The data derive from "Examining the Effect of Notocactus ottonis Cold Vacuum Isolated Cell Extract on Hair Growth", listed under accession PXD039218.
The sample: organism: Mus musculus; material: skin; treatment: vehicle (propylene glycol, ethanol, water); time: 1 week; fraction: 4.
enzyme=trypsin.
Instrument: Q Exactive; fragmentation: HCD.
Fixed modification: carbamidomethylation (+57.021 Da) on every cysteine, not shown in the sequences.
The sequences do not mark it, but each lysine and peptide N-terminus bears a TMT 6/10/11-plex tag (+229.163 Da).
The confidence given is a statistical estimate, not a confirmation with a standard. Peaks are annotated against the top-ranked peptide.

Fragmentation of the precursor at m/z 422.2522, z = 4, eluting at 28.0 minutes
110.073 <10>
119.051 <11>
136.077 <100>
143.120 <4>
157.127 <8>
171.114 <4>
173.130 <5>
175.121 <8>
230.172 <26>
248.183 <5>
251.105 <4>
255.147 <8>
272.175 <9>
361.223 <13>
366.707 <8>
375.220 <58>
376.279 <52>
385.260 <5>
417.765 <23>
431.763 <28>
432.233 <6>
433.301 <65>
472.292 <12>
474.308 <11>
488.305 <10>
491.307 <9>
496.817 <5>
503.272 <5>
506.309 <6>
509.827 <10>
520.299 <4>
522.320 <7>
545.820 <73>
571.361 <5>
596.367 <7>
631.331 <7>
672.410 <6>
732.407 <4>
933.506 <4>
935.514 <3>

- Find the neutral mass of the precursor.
  1684.980 Da, i.e. (m/z − 1.00728) × 4.

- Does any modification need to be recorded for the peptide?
  No, none.

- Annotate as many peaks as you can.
  immonium H: 110.07
immonium Y: 136.08
intact tag: 230.17
b4-NH3^2+: 366.71
b4^2+: 375.22
y1: 376.28
b5^2+: 431.76
y2: 433.30
b6^2+: 488.31
b2-NH3: 506.31
b7^2+: 545.82
y3: 596.37
b4-NH3: 732.41

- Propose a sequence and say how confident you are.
  HRPELIDYGK (prob. 99%)

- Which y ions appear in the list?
  y1, y2 and y3.